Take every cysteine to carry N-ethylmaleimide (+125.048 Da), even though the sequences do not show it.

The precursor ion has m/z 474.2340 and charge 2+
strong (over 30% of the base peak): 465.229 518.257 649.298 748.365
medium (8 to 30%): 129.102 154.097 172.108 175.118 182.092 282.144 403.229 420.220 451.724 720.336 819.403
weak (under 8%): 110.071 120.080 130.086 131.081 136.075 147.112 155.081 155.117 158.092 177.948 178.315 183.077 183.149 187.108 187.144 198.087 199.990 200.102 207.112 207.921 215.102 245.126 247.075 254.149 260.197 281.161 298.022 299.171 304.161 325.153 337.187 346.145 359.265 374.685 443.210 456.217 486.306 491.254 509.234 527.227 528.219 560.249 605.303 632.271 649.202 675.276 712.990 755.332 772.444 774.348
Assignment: QAVMDVER
Estimated confidence: secure, 99%
Modifications: none
Molecular formula: C38H66N12O14S
Calculated mass: 946.4542 Da
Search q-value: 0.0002
Explained peaks:
  158.092 y1-NH3+
  172.108 a2+
  175.118 y1+
  182.092 b2-H2O+
  183.077 b2-NH3+
  187.108 int(DV-CO)
  200.102 b2+
  215.102 int(DV)
  247.075 int(MD)
  281.161 b3-H2O+
  282.144 b3-NH3+
  299.171 b3+
  304.161 y2+
  325.153 y5++
  346.145 int(VMD)
  374.685 y6++
  403.229 y3+
  465.229 precursor-H2O++
  518.257 y4+
  527.227 b5-H2O+
  632.271 y5-NH3+
  649.298 y5+
  748.365 y6+
  755.332 b7-H2O+
  819.403 y7+

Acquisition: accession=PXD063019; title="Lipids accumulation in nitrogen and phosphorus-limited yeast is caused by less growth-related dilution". The study covers Yarrowia lipolytica and Rhodotorula toruloides. Recorded for this sample: strain: IFO0880; material: cells; method: label-free data-dependent acquisition, Orbitrap Fusion Lumos. Protease for the digest: trypsin. Dissociation method: HCD.